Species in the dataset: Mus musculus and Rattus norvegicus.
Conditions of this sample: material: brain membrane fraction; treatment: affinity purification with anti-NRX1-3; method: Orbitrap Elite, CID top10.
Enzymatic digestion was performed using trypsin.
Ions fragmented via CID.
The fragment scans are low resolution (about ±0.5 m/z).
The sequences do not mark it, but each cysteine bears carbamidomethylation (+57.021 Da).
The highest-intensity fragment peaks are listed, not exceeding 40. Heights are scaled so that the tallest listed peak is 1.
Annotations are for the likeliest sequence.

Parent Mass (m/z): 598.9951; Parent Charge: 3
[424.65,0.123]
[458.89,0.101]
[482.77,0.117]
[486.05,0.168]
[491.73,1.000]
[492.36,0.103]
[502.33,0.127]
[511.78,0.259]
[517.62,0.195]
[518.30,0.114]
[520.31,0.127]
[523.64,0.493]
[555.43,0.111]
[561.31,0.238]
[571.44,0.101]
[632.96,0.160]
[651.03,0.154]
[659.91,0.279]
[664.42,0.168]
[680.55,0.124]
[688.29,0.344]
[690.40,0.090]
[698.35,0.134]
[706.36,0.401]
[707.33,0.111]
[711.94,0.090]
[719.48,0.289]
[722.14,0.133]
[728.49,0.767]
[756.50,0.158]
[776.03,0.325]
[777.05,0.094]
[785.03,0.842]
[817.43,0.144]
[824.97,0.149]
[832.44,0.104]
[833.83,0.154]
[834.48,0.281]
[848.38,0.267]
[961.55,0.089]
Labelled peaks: 520.31 y4 | 706.36 y5 | 834.48 y6 | 659.91 y10(2+) | 728.49 y11(2+) | 785.03 y12(2+) | 523.64 y12(3+) | 848.38 b7 | 424.65 b7(2+) | 961.55 b8 | 756.50 b12(2+) | 824.97 b13(2+) | 502.33 y4-H2O | 817.43 y6-NH3 | 688.29 b11(2+) or y5-H2O | 707.33 y5+i
Best candidate: LLLHENQLQWVHHK
Probability: 99%
Modified residues: none
Chemical formula: C83H127N25O20
Precursor error: -3.0 ppm
Matched intensity: 51%
Bond coverage: 9 of 13
Order not fixed by the main ion series: E5-Q7, V11-H12